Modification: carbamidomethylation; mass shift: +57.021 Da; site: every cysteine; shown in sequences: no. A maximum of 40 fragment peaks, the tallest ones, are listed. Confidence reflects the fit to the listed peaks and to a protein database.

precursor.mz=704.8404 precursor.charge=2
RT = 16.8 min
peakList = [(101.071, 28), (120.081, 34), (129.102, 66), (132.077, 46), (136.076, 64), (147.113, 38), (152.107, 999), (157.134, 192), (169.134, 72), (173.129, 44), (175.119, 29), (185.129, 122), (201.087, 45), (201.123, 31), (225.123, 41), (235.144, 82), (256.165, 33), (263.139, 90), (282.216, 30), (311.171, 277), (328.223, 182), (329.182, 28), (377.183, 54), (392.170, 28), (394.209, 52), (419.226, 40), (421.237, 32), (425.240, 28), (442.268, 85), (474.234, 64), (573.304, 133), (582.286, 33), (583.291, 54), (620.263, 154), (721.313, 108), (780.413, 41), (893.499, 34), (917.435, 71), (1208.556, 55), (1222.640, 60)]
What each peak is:
y1 +R	175.12
y3 +GC	392.17
y5 +PM	620.26
y6 +T	721.31
y7 +K(cr)	917.44
y10 +GSF	1208.56
b2 +VT	201.12
b5-H2O	474.23
a2	173.13
F immonium	120.08
Putative peptide: VTGSFK(cr)TPMGCR (confidence 0.99)
Precursor error: +1.7 ppm | Bond coverage: 6 of 11 | Protein match: Anaerobic ribonucleoside-triphosphate reductase (nrdD, P28903) | Position in protein: 374-385 | Protein's organism: Escherichia coli | Observed mass: 1407.666 Da | Stretches of unproven order: V1-T2, G3-F5, P8-M9, G10-C11

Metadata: The sample is from Escherichia coli. Sample conditions: material: whole-cell protein; genotype: wild type; extract: crotonyl-lysine peptide enrichment. Proteins were cut into peptides with trypsin. Acquisition details: instrument Q Exactive, fragmentation HCD.